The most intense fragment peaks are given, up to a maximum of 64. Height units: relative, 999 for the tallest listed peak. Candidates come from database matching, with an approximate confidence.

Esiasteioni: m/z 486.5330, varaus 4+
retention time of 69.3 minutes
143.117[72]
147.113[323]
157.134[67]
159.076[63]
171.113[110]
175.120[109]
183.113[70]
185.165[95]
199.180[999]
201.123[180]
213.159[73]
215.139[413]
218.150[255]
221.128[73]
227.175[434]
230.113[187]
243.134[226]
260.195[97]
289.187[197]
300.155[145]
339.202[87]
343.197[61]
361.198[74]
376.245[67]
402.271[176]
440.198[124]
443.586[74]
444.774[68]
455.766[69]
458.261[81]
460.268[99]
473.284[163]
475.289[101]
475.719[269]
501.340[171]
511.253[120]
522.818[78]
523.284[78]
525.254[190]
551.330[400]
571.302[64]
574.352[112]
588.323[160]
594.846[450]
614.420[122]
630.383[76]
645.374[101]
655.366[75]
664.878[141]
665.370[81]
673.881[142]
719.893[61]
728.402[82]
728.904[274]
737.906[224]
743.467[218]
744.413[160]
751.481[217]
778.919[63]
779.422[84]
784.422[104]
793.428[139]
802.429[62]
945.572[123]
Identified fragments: a2 = 199.180; y12^2 = 594.846; b2 = 227.175; internal-LE-28 = 215.139; y11^2 = 551.330; y1 = 147.113; y16-18^2 = 728.904; y2 = 218.150; internal-LE = 243.134; y16^2 = 737.906; y7 = 751.481; y3 = 289.187; internal-AGT = 230.113; y2-17 = 201.123; y4 = 402.271; y5 = 501.340; y9^2 = 473.284; internal-LEG = 300.155; y14^2 = 673.881; y14-18^2 = 664.878; y17-18^2 = 793.428; y6 = 614.420; y13^2 = 645.374; internal-IV-28 = 185.165; y19^4 = 458.261; y14-17^2 = 665.370; y10^2 = 522.818; internal-IV = 213.159; y8^2 = 444.774; y7^2 = 376.245; internal-GT = 159.076; y17^2 = 802.429
Sequence: ILLEGAGTSGVGHHIVLAAK (prob. 99%)
Mods: none
Formula: C87H147N25O25

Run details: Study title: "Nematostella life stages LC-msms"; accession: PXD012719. Sample origin: Nematostella vectensis. Protein digestion was performed with trypsin. These are HCD spectra acquired on Q Exactive.